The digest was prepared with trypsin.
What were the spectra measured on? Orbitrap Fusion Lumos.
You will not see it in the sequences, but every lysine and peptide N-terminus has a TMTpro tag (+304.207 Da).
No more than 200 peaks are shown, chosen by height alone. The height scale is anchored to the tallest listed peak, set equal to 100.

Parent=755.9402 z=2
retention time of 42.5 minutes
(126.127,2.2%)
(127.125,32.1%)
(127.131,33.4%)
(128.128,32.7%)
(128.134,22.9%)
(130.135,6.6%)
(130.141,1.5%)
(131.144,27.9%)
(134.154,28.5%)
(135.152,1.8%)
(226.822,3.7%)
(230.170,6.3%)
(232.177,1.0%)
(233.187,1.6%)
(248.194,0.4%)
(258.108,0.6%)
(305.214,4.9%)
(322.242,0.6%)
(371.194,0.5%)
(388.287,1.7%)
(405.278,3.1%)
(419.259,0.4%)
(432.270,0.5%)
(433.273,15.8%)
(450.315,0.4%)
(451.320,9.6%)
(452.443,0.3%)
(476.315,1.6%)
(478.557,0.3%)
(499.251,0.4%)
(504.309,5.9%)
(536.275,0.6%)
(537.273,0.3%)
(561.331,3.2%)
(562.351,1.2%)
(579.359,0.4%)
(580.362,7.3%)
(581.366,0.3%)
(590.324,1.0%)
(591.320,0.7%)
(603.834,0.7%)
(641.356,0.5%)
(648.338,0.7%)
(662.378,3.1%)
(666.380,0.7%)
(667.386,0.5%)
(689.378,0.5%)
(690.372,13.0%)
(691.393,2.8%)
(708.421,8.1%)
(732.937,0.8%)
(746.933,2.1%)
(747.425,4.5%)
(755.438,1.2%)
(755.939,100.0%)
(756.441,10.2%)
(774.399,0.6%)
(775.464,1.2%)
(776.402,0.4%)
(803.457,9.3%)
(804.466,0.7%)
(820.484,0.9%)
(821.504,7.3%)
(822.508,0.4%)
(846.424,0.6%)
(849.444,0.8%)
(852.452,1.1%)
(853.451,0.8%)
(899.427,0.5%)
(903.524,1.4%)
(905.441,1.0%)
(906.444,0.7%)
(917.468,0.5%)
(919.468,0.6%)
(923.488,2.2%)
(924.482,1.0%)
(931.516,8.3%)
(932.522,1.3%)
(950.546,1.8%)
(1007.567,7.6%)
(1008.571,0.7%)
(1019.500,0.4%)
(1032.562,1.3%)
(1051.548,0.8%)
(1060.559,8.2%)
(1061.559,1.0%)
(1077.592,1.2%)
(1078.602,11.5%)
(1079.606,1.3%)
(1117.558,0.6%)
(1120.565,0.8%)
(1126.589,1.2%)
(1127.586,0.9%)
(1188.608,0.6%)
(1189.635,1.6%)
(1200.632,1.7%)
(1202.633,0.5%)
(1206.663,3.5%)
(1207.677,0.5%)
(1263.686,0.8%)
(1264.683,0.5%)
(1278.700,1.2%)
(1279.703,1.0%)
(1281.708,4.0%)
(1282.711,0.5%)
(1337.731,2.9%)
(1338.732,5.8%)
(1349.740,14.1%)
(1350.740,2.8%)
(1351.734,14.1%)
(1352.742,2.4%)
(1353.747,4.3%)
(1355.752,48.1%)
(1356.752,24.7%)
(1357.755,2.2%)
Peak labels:
451.320,y1 +K
580.362,y2 +E
708.421,y3 +Q
821.504,y4 +L
950.546,y5 +E
1007.567,y6 +G
1078.602,y7 +A
433.273,b1 +Q
504.309,b2 +A
561.331,b3 +G
690.372,b4 +E
803.457,b5 +L
931.516,b6 +Q
1060.559,b7 +E
562.351,y2-H2O
691.393,y3-NH3
405.278,a1
476.315,a2
662.378,a4
775.464,a5
903.524,a6
1032.562,a7
746.933,precursor-H2O++
747.425,precursor-NH3++
755.939,precursor++
258.108,int. QE
371.194,int. ELQ
305.214,whole tag
126.127,reporter
127.125,reporter
127.131,reporter
128.128,reporter
128.134,reporter
130.135,reporter
130.141,reporter
131.144,reporter
134.154,reporter
135.152,reporter
581.366,y2 iso1
756.441,precursor++ iso1
804.466,b5 iso1
822.508,y4 iso1
932.522,b6 iso1
1008.571,y6 iso1
1061.559,b7 iso1
1079.606,y7 iso1
Candidates, best first:
- QAGELQEK, probability 0.99
Chemical formula: C53[13C]14H113N13[15N]4O21
Calculated mass: 1509.8648 Da
Precursor error: +0.7 ppm
Share of listed intensity explained: 71%
Cleavages seen: 7 of 7
Precursor neutral mass: 1509.866 Da
Order not fixed by the main ion series: none